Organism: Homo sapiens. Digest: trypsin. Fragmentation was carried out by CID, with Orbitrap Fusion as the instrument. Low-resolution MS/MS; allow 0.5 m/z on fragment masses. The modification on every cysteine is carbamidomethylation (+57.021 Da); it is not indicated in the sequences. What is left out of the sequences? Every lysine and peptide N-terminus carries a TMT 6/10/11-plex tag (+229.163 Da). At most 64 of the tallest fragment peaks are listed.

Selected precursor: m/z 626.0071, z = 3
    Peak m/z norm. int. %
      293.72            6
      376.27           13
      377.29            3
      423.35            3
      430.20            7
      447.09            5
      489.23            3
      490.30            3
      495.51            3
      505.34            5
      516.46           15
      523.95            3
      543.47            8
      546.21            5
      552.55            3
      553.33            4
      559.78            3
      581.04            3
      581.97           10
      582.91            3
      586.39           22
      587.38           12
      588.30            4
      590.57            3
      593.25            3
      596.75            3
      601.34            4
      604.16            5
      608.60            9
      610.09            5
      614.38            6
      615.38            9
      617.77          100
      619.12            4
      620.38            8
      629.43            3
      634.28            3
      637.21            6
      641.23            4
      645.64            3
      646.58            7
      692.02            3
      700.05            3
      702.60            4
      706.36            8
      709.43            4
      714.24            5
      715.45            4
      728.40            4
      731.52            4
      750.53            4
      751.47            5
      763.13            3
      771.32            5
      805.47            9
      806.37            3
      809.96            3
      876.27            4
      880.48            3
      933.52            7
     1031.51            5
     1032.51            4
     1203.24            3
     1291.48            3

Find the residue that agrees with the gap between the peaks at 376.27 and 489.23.
A difference of 112.96 is observed; it matches leucine or isoleucine (L/I), residue mass 113.08.

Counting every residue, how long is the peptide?
The peptide is 13 residues long.

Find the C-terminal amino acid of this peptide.
Lysine (K)

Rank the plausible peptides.
QDGAVAMEMQPLK
Confidence: secure

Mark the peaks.
376.27: y1, 489.23: y2, 516.46: b8²⁺, 553.33: y7²⁺, 581.97: b9²⁺, 586.39: y3, 601.34: b4, 620.38: parent-H2O³⁺, 702.60: y11²⁺, 771.32: b6, 1031.51: b8, 1032.51: b8 M+1

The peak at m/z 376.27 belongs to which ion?
The peak at m/z 376.27 belongs to y1, i.e. the last residue (K), charge 1+.

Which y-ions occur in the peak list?
y1, y2, y3, y7 and y11.